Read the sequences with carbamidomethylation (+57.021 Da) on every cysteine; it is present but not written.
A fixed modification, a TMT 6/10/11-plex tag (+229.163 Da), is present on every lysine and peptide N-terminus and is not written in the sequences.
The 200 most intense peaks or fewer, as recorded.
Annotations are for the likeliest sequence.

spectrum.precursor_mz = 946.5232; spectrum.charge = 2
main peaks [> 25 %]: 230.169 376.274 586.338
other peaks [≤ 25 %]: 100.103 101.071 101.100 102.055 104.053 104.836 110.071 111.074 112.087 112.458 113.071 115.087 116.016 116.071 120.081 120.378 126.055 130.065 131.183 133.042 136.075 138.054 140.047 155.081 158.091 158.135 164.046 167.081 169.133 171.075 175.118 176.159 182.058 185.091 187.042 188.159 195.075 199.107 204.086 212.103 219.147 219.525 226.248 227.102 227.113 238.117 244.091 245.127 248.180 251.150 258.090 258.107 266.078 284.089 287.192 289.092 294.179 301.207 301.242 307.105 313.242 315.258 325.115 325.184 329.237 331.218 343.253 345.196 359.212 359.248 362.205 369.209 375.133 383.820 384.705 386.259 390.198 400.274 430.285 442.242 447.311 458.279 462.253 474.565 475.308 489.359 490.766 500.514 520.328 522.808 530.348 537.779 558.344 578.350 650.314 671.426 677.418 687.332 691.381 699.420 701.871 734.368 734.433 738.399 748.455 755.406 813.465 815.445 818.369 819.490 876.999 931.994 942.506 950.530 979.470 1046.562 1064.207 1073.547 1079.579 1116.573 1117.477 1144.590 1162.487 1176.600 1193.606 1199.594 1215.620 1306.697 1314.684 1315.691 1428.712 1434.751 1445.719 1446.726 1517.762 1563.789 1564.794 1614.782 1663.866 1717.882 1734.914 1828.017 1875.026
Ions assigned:
376.274 → y1
447.311 → y2
578.350 → y3
677.418 → y4
748.455 → y5
819.490 → y6
950.530 → y7
1079.579 → y8
1193.606 → y9
1306.697 → y10
1434.751 → y11
1563.789 → y12
329.237 → b1
458.279 → b2
586.338 → b3
699.420 → b4
813.465 → b5
942.506 → b6
1073.547 → b7
1144.590 → b8
1215.620 → b9
1314.684 → b10
1445.719 → b11
359.248 → y1-NH3
1176.600 → y9-NH3
1428.712 → b11-NH3
301.242 → a1
430.285 → a2
558.344 → a3
671.426 → a4
244.091 → int(NE)
258.107 → int(EQ)
375.133 → int(NEM)
101.071 → immonium Q
102.055 → immonium E
104.053 → immonium M
230.169 → intact tag
Hits:
#1 VEQINEMAAVMAK: 0.99
Modifications: only the fixed ones
Calculated monoisotopic mass: 1891.0313 Da
Error: +0.3 ppm
Backbone bonds with an ion: 12 of 12
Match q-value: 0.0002
Neutral mass: 1891.032 Da
Residues the ladder does not order: none

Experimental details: Sample organism: Nematostella vectensis. Sample conditions: material: decellularized mesoglea (extracellular matrix). The digesting enzyme was trypsin. The instrument used was Q Exactive.